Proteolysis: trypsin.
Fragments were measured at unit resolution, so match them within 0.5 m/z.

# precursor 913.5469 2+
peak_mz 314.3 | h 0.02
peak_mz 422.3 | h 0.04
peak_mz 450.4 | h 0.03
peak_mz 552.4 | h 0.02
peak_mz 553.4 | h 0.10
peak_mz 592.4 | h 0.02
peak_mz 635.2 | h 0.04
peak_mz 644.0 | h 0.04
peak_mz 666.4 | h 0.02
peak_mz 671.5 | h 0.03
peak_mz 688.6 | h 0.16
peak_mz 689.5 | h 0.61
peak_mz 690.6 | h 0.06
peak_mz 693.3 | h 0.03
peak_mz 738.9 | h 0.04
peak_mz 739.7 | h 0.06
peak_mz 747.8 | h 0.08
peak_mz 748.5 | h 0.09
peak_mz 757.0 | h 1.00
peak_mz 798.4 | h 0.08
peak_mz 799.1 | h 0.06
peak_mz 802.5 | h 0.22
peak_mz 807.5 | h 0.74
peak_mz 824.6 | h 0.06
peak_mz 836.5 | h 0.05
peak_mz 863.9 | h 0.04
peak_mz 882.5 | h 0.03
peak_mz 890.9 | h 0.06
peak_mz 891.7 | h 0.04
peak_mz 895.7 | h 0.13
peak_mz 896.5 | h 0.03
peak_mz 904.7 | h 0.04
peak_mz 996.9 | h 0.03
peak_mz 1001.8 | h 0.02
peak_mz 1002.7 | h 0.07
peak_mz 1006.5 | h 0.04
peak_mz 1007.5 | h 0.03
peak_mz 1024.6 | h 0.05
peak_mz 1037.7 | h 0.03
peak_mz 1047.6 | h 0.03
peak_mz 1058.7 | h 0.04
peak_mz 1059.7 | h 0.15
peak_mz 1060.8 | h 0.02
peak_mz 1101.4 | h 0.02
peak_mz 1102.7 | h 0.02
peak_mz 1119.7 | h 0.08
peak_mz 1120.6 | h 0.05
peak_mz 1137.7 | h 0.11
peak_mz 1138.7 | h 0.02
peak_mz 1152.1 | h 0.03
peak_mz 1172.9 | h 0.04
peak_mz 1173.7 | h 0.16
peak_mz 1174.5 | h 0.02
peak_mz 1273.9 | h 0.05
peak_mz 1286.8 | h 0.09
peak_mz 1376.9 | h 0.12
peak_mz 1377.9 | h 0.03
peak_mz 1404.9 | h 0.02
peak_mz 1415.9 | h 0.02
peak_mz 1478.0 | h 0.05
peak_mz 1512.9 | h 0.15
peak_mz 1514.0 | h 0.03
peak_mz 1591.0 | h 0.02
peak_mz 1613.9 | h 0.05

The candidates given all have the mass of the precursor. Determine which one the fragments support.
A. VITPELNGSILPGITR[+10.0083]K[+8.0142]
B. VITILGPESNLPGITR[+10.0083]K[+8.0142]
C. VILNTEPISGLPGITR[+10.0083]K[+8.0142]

A; VITPELNGSILPGITR[+10.0083]K[+8.0142]. b and y ions matched: 21 for A, 16 for B and 12 for C.

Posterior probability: 99%
Interpreted peaks: 314.3 b3 | 422.3 y3 | 592.4 y5 | 644.0 y12^2 | 671.5 y6-H2O | 689.5 y6 | 690.6 y6 iso1 | 757.0 y14^2 | 802.5 y7 | 807.5 y15^2 or b8-NH3 | 824.6 b8 | 904.7 p-H2O^2 | 1002.7 y9 | 1006.5 b10-H2O | 1024.6 b10 | 1059.7 y10 | 1060.8 y10 iso1 | 1119.7 b11-H2O | 1137.7 b11 | 1138.7 b11 iso1 | 1173.7 y11 | 1174.5 y11 iso1 | 1273.9 b13-H2O | 1286.8 y12 | 1376.9 a14 | 1404.9 b14 | 1415.9 y13 | 1478.0 a15 | 1512.9 y14 | 1514.0 y14 iso1 | 1613.9 y15